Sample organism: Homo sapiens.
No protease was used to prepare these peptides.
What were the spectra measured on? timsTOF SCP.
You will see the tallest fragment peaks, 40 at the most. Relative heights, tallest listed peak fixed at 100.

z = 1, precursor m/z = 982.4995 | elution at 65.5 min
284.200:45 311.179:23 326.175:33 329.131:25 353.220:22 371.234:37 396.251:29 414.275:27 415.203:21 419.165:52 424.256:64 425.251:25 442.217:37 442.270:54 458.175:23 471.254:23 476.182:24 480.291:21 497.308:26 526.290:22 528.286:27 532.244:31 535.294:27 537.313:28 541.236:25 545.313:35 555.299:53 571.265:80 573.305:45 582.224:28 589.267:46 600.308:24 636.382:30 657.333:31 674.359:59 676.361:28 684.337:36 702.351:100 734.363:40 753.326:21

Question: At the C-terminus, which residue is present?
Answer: Valine, V.

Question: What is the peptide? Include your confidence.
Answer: GLLSAMEYV [0.99]

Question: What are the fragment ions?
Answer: {"702.351": "b7", "424.256": "b5-18", "674.359": "a7", "442.270": "b5", "555.299": "b6-18", "419.165": "int SAME", "284.200": "b3", "573.305": "b6", "371.234": "b4", "684.337": "b7-18", "545.313": "a6", "414.275": "a5", "541.236": "y4", "353.220": "b4-18"}

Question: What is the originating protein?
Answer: Signal transducer and activator of transcription 3 (STAT3, P40763), residues 223 to 231.